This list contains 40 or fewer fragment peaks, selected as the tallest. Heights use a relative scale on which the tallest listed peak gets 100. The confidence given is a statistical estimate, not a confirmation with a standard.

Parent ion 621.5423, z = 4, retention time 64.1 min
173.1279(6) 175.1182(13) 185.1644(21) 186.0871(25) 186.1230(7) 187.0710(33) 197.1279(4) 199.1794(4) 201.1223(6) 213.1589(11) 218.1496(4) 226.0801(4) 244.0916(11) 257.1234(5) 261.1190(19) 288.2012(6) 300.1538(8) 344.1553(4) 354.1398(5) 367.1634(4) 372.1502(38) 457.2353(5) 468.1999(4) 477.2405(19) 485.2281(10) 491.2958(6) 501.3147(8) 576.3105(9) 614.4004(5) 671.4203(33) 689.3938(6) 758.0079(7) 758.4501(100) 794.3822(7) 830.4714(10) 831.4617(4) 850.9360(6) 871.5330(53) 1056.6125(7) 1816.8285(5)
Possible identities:
1. VLTVLREYINECDSDYHEER (prob. 60%)
Assignments:
173.1279(6) [?] 175.1182(13) [y1] 185.1644(21) [a2] 186.0871(25) [?] 186.1230(7) [?] 187.0710(33) [?] 197.1279(4) [?] 199.1794(4) [?] 201.1223(6) [?] 213.1589(11) [b2] 218.1496(4) [?] 226.0801(4) [?] 244.0916(11) [?] 257.1234(5) [?] 261.1190(19) [?] 288.2012(6) [?] 300.1538(8) [?] 344.1553(4) [?] 354.1398(5) [?] 367.1634(4) [y5++] 372.1502(38) [?] 457.2353(5) [?] 468.1999(4) [y7++] 477.2405(19) [?] 485.2281(10) [?] 491.2958(6) [?] 501.3147(8) [?] 576.3105(9) [?] 614.4004(5) [?] 671.4203(33) [?] 689.3938(6) [?] 758.0079(7) [?] 758.4501(100) [?] 794.3822(7) [?] 830.4714(10) [?] 831.4617(4) [?] 850.9360(6) [?] 871.5330(53) [?] 1056.6125(7) [?] 1816.8285(5) [?]

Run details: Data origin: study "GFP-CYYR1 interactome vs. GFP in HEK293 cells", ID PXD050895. Species of origin: Homo sapiens. The sample: strain: HEK293; material: cell lysate; extract: GFP-Trap affinity pull-down. Enzyme: trypsin. Run on Q Exactive HF-X, fragmented with HCD.